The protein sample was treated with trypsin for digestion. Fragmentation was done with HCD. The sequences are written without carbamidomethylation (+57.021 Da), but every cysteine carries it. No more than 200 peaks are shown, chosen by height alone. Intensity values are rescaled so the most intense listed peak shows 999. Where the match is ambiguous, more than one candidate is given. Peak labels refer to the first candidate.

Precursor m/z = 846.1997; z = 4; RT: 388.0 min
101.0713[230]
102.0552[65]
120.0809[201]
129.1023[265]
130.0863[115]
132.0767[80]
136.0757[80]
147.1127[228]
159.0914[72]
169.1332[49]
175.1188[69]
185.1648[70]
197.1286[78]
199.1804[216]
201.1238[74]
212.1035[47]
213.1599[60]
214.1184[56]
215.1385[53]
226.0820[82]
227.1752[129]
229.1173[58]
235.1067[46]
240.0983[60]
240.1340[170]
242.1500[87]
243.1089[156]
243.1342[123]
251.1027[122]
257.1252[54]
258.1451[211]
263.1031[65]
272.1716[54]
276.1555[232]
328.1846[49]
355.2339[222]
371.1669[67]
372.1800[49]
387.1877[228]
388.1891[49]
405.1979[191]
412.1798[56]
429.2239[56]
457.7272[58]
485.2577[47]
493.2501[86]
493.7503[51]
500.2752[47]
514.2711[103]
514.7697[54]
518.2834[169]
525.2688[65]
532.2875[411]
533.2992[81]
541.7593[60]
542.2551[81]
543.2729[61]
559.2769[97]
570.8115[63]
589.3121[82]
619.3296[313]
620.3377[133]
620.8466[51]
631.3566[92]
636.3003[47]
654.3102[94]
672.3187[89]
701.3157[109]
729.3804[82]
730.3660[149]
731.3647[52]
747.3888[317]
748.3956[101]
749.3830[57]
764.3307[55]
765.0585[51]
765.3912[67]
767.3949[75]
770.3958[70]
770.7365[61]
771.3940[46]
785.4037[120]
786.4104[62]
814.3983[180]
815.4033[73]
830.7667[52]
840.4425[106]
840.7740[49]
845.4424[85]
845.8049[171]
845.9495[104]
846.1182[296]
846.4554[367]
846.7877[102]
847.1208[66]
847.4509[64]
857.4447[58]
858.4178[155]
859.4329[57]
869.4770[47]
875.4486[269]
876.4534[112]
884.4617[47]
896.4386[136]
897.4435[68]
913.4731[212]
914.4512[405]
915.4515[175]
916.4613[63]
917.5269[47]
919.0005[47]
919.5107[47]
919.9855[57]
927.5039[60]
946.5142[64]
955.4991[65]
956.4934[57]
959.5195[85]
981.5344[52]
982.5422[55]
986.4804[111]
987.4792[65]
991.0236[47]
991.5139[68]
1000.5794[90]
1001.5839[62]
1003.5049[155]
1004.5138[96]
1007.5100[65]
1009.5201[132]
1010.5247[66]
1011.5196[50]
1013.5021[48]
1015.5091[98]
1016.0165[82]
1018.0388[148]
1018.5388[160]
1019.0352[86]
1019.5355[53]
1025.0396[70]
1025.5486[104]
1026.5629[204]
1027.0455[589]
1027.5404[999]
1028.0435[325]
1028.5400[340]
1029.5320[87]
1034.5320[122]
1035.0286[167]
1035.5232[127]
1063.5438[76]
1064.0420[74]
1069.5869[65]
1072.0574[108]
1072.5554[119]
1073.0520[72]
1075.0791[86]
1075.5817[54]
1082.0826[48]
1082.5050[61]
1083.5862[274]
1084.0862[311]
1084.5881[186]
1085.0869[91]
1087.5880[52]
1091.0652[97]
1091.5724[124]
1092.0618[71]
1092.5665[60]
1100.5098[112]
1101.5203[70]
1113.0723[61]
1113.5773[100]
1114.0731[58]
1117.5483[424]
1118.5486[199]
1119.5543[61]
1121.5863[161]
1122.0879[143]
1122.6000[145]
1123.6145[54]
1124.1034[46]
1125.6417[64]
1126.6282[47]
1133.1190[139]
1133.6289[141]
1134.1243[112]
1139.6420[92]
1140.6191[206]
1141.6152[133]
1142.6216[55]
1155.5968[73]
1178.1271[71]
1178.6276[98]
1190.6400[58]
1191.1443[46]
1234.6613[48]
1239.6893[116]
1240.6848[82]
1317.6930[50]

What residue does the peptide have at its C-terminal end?
K, that is, lysine.

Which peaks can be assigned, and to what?
147.1127 y1, 276.1555 y2, 405.1979 y3, 518.2834 y4, 619.3296 y5, 747.3888 y6, 875.4486 y7, 1003.5049 y8, 1117.5483 y9, 559.2769 y9^2+, 1015.5091 y17^2+, 1072.0574 y18^2+, 1121.5863 y19^2+, 1178.1271 y20^2+, 1234.6613 y21^2+, 258.1451 b2, 543.2729 b5, 672.3187 b6, 785.4037 b7, 914.4512 b8, 457.7272 b8^2+, 1027.5404 b9, 514.2711 b9^2+, 1140.6191 b10, 570.8115 b10^2+, 1239.6893 b11, 869.4770 b15^2+, 919.0005 b16^2+, 1027.0455 b18^2+, 1083.5862 b19^2+, 1133.1190 b20^2+, 955.4991 b25^3+, 129.1023 y1-H2O, 130.0863 y1-NH3, 387.1877 y3-H2O, 500.2752 y4-H2O, 729.3804 y6-H2O, 730.3660 y6-NH3, 857.4447 y7-H2O, 858.4178 y7-NH3, 429.2239 y7-H2O^2+, 986.4804 y8-NH3, 493.2501 y8-H2O^2+, 1063.5438 y18-NH3^2+, 1113.0723 y19-NH3^2+, 240.1340 b2-H2O, 412.1798 b4-H2O, 525.2688 b5-H2O, 654.3102 b6-H2O, 767.3949 b7-H2O, 896.4386 b8-H2O, 1009.5201 b9-H2O, 1018.0388 b18-H2O^2+, 1075.0791 b19-NH3^2+, 102.0552 a1, 185.1648 IV-CO internal, 197.1286 TL-H2O internal, 199.1804 II-CO internal, 201.1238 VT internal, 213.1599 IV internal, 214.1184 VN internal, 215.1385 TL internal, 227.1752 II internal, 229.1173 DL internal, 243.1089 NQ internal, 243.1342 LE internal, 257.1252 QQ internal, 328.1846 DLV internal, 371.1669 NQQ internal, 485.2577 LELE internal, 101.0713 imm Q, 388.1891 y3-H2O iso1, 493.7503 y8-H2O^2+ iso1, 514.7697 b9^2+ iso1, 620.3377 y5 iso1, 731.3647 y6-NH3 iso1, 748.3956 y6 iso1, 786.4104 b7 iso1, 876.4534 y7 iso1, 897.4435 b8-H2O iso1, 915.4515 b8 iso1, 916.4613 b8 iso2, 987.4792 y8-NH3 iso1, 1004.5138 y8 iso1, 1010.5247 b9-H2O iso1, 1011.5196 b9-H2O iso2, 1016.0165 y17^2+ iso1, 1018.5388 b18-H2O^2+ iso1, 1019.0352 b18-H2O^2+ iso2, 1019.5355 b18-H2O^2+ iso3, 1028.5400 b9 iso1, 1064.0420 y18-NH3^2+ iso1, 1072.5554 y18^2+ iso1, 1073.0520 y18^2+ iso2, 1075.5817 b19-NH3^2+ iso1, 1084.0862 b19^2+ iso1, 1084.5881 b19^2+ iso2, 1085.0869 b19^2+ iso3, 1113.5773 y19-NH3^2+ iso1, 1114.0731 y19-NH3^2+ iso2, 1118.5486 y9 iso1, 1119.5543 y9 iso2, 1122.0879 y19^2+ iso1, 1133.6289 b20^2+ iso1, 1134.1243 b20^2+ iso2, 1141.6152 b10 iso1, 1142.6216 b10 iso2, 1178.6276 y20^2+ iso1, 1240.6848 b11 iso1

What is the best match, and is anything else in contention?
1. EKGDLELEIIVLNDRVTDLVNQQQTLEEK: near certain

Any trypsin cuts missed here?
2; cleavage was missed after K2 and R15.

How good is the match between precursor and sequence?
The expected m/z is 846.1991, making the error +0.7 ppm.

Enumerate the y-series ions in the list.
y1, y2, y3, y4, y5, y6, y7, y8, y9, y17, y18, y19, y20 and y21.